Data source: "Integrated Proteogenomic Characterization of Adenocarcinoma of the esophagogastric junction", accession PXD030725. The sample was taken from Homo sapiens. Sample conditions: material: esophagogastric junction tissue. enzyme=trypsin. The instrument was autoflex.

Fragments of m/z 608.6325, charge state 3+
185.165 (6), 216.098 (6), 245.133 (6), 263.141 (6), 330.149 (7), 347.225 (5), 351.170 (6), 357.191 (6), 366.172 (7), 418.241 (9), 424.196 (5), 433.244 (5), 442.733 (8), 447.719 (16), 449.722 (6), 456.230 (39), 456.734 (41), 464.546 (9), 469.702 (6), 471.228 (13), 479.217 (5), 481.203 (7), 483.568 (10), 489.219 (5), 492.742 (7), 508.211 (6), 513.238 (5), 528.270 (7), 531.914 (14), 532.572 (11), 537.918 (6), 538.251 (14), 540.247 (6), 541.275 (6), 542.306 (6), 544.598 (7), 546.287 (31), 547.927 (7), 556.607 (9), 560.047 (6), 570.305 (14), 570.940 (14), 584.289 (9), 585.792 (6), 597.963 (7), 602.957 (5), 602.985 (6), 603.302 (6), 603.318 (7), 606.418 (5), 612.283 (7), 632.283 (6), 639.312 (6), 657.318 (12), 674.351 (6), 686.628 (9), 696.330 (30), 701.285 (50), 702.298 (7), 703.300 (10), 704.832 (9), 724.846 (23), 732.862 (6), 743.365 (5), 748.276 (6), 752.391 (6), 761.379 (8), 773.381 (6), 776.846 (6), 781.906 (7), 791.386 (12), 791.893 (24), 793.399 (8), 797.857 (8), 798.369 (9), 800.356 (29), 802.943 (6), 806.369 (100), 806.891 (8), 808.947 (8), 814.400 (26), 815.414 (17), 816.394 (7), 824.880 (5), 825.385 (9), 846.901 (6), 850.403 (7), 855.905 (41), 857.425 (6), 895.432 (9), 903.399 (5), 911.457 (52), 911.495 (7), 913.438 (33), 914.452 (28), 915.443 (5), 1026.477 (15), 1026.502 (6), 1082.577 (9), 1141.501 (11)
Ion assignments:
y4 546.287
y5 +Q 674.351
y6 +S[Dehydrated] 743.365
y7 +A 814.400
y8 +P 911.457
y8(2+) 456.230
y9 +D 1026.477
y10 +D 1141.501
y12(2+) +HL 696.330
y13(2+) +G 724.846
y14(2+) +Y 806.369
y14(3+) 537.918
y15(2+) +V 855.905
y15(3+) 570.940
b4 433.244
b5 +H 570.305
b8 +LDD 913.438
b10(2+) +PA 541.275
b15(2+) 825.385
y4-H2O 528.270
y5-NH3 657.318
y8-NH3(2+) 447.719
y14-NH3(2+) 797.857
y15-H2O(2+) 846.901
b8-H2O 895.432
b15-H2O(2+) 816.394
a2 185.165
a5 542.306
precursor-NH3(3+) 602.957
VY internal 263.141
HLDD internal 481.203
y8(2+) iso1 456.734
Possible identities:
1) IVYGHLDDPAS[Dehydrated]QEIER (good, 85%)
Elemental formula: C80H122N22O27
Matched intensity: 50%
Bond coverage: 13 of 15
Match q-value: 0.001
Protein's organism: Homo sapiens
Observed mass: 1822.876 Da
Order taken from the database: E13-E15